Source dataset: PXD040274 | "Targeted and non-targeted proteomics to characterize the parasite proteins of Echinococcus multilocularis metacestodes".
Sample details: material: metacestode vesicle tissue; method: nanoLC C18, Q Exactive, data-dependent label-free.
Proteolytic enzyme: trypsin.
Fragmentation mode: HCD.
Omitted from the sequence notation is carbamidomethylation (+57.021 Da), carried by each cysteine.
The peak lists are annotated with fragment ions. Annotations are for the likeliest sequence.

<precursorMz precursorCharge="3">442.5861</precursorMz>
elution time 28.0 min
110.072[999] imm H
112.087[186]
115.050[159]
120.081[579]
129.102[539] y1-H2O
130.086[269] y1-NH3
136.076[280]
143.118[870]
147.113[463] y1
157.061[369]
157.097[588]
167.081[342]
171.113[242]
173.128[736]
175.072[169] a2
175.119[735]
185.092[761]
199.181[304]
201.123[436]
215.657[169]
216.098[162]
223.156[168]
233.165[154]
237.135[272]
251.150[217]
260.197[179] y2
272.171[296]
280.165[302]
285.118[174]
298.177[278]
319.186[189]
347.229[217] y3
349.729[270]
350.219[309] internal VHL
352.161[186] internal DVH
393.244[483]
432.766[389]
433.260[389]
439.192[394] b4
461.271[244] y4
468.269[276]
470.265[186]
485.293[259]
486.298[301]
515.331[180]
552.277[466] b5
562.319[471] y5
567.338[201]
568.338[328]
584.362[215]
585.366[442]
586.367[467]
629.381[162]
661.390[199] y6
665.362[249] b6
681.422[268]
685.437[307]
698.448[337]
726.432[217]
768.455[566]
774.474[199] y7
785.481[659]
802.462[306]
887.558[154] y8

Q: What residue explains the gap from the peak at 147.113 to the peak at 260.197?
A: The spacing of 113.084 matches leucine or isoleucine (L/I), whose residue mass is 113.084.

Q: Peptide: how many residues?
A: It has 12 residues.

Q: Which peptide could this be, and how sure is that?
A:
1. SDVHLLVTNSLK 0.99

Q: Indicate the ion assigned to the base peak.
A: The identity of the m/z 110.072 peak is imm H: the immonium ion of histidine.

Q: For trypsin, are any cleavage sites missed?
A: No site was missed.

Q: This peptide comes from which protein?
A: AP-1 complex subunit gamma (A0A068Y372), residues 97 to 108.

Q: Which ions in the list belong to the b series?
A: b4, b5 and b6.